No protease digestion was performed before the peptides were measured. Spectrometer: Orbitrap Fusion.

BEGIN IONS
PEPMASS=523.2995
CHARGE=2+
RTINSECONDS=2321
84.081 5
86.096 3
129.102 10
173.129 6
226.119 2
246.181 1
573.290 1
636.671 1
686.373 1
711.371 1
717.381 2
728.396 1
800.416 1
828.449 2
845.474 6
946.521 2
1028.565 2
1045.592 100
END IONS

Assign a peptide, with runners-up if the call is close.
SLKEDLNKV
Confidence in the match: 0.99
Other possibilities: none

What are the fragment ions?
immonium K-NH3 84.081; immonium L/I 86.096; a2 173.129; y2 246.181; b5 573.290; b6 686.373; y6 717.381; b7 800.416; y7-NH3 828.449; y7 845.474; prec 1045.592

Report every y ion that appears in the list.
y2, y6 and y7.

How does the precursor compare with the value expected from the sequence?
The m/z should be 523.2980 in theory, so the error is +2.8 ppm.

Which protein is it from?
Nucleoprotein TPR (TPR, P12270), residues 1398 to 1406.